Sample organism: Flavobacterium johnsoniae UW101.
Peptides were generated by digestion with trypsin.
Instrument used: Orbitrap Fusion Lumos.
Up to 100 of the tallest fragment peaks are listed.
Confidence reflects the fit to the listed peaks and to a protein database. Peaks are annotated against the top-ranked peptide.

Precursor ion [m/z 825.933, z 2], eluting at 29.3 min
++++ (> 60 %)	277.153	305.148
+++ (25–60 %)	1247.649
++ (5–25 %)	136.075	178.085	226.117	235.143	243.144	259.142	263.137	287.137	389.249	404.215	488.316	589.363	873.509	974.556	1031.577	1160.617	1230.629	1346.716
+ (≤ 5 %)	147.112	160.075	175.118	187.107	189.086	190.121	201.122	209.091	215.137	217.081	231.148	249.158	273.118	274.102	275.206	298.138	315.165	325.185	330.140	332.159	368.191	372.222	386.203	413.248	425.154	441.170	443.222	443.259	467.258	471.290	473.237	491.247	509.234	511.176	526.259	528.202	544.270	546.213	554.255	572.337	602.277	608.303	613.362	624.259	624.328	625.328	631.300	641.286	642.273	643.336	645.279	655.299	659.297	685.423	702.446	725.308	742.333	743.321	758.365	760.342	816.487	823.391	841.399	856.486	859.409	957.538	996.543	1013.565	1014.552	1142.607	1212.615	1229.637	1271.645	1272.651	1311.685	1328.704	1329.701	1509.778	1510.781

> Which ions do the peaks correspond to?
y1 +K	147.11
y2 +K	275.21
y3 +N	389.25
y4 +V	488.32
y5 +T	589.36
y6 +I	702.45
y7 +N	816.49
y8 +G	873.51
y9 +T	974.56
y10 +G	1031.58
y11 +E	1160.62
y12 +S	1247.65
y12++	624.33
y13 +V	1346.72
y14 +Y	1509.78
b2 +(+42.01)-VY	305.15
b3 +V	404.22
b4 +S	491.25
y3-NH3	372.22
y4-NH3	471.29
y5-NH3	572.34
y6-NH3	685.42
y8-NH3	856.49
y9-NH3	957.54
y10-H2O	1013.57
y10-NH3	1014.55
y11-H2O	1142.61
y12-H2O	1229.64
y12-NH3	1230.63
y13-H2O	1328.70
y13-NH3	1329.70
b2-H2O	287.14
b3-H2O	386.20
b4-H2O	473.24
b5-H2O	602.28
b6-H2O	659.30
b7-H2O	760.34
a2	277.15
int. VS	187.11
int. SE-CO	189.09
int. TV	201.12
int. IT	215.14
int. SE	217.08
int. YV-CO	235.14
int. NK	243.14
int. YV	263.14
int. TGN	273.12
int. SEG	274.10
int. TVN	315.17
int. GTGN	330.14
int. TVNK	443.26
Imm-Y	136.08
y14 isotope	1510.78

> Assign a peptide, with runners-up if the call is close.
(+42.01)-VYVSEGTGNITVNKK
Chance of being right: 85%

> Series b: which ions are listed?
b2, b3 and b4.